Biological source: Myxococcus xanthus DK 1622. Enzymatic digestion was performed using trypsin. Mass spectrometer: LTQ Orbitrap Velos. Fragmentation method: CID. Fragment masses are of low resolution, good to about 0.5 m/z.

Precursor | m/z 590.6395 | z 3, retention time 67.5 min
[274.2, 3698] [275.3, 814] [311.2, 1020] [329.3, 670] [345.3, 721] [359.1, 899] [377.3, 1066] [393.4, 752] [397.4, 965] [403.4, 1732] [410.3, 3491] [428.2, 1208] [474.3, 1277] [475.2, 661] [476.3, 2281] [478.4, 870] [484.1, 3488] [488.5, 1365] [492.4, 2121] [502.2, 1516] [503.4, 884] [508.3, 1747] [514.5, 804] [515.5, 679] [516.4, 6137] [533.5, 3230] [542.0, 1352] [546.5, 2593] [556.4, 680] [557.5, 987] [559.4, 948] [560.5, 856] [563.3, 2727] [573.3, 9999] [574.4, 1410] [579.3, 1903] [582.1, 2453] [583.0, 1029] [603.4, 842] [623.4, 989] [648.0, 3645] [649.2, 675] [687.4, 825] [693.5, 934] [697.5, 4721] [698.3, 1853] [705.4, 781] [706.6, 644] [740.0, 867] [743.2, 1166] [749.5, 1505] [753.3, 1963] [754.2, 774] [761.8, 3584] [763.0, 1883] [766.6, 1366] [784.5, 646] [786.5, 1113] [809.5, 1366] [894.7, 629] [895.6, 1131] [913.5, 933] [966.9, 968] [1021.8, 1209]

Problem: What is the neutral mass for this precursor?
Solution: Result 1768.897 Da; calc: (m/z − 1.00728) × 3.

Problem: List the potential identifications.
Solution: FTQVNDVPVFHPDVR
Certainty: confident, 99%
Also possible: none in contention

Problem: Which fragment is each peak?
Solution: 274.2 -> y2, 359.1 -> b3-H2O, 377.3 -> b3, 476.3 -> b4, 484.1 -> y8^2, 533.5 -> y9^2, 542.0 -> y14^3, 573.3 -> b5-NH3, 623.4 -> y5, 648.0 -> y11^2, 697.5 -> y12^2, 705.4 -> b6, 740.0 -> b13-H2O^2, 761.8 -> y13^2

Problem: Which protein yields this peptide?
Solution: Peptidyl-dipeptidase Dcp (dcp, Q1DA16), residues 425 to 439.

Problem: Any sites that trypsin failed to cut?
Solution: It has none.